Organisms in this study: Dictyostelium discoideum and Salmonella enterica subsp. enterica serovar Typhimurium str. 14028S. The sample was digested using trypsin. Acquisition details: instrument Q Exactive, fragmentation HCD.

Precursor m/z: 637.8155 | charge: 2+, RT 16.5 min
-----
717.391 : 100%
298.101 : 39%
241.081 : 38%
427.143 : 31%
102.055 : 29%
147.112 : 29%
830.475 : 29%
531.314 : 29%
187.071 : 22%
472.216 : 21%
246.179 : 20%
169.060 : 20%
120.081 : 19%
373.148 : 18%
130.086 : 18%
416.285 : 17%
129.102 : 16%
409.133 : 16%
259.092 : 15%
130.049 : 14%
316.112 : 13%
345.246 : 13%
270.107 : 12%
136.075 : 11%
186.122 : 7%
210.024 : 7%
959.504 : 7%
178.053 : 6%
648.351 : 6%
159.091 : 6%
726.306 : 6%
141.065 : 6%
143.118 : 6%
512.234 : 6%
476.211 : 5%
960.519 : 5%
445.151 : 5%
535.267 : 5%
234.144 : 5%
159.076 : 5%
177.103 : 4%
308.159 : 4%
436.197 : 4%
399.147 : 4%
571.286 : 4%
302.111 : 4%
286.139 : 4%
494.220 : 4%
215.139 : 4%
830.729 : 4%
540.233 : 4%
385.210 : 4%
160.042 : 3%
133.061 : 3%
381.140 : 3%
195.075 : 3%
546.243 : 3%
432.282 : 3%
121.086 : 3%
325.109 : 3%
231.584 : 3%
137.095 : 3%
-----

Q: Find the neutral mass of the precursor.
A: The neutral mass is 1273.616 Da, from (m/z − 1.00728) × 2.

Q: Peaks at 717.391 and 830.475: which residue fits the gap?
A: The step is 113.084; leucine or isoleucine (L/I) has residue mass 113.084 and matches it.

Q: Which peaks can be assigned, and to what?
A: a1 = 102.055, y1-H2O = 129.102, y1-NH3 = 130.086, y1 = 147.112, a2 = 159.076, Imm-W = 159.091, b2-H2O = 169.060, b2 = 187.071, int. EE-H2O = 241.081, y2 = 246.179, int. EE = 259.092, int. DAV = 286.139, b3-H2O = 298.101, int. WD = 302.111, b3 = 316.112, y3 = 345.246, int. WDA = 373.148, y4 = 416.285, b4-H2O = 427.143, b4 = 445.151, int. WDAV = 472.216, y5 = 531.314, b5-H2O = 540.233, y6 = 717.391, b6-H2O = 726.306, y7 = 830.475, y8 = 959.504

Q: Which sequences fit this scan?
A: EGEEIWDAVVK
Match confidence: near certain

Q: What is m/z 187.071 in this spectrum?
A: That peak, m/z 187.071, is b2: the first 2 residues (EG), charge 1+.

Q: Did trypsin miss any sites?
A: None.